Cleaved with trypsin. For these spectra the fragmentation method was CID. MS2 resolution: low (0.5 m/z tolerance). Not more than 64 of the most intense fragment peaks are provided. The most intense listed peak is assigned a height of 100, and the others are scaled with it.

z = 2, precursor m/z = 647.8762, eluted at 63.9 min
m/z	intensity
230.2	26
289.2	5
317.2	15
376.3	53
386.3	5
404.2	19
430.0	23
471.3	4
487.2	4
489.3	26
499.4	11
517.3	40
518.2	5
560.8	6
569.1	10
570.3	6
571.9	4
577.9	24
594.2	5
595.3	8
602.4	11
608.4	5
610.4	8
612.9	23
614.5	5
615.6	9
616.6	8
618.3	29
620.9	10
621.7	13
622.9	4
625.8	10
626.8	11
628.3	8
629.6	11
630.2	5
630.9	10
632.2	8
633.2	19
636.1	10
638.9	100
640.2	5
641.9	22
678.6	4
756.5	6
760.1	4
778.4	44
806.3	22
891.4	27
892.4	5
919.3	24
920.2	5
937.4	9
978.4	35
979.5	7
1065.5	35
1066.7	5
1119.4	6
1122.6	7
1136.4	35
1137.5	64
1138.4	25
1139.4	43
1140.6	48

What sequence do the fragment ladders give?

The neutral mass is 1293.738 Da for the 2+ precursor at m/z 647.8762.

y ions: C-terminus first, starting mass water plus a proton (19.018):
y? 778.4: +759.4 = a gap, not read here
y? 891.4: +113.0 = L/I
y? 978.4: +87.0 = S
Subtracting the last y ion from MH+: 316.3 = S with the terminal +229.16

The b series goes from the N-terminus, and its starting value is a proton (1.007):
b1 317.2: +316.2 = S with the terminal +229.16
b2 404.2: +87.0 = S
b3 517.3: +113.1 = L/I
b5 806.3: +289.0 = a mass that would fit C(+57.02) + E
b6 919.3: +113.0 = L/I
Between the last b ion and the whole peptide (MH+ - H2O): 357.4 = K(+229.16)

Reading, N- to C-terminus: (tmt)-SSL<289.0>LK(tmt) (unresolved stretches are given as masses). L stands for leucine or isoleucine, which have the same mass.

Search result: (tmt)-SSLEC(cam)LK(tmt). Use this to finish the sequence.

EC(cam) weighs 289.073, for the gap of 289.0.
Whole peptide: calculated 1293.737 Da, measured 1293.738.

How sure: 95%
Interpreted peaks:
289.2 a1
317.2 b1
376.3 y1 or a2
386.3 b2-H2O
404.2 b2
471.3 y2-H2O
489.3 y2 or a3
499.4 b3-H2O
517.3 b3
518.2 b3 M+1
618.3 a4
628.3 b4-H2O
632.2 y3-NH3
638.9 parent-H2O^2+
778.4 y4
806.3 b5
891.4 y5
892.4 y5 M+1
919.3 b6
920.2 b6 M+1
978.4 y6
979.5 y6 M+1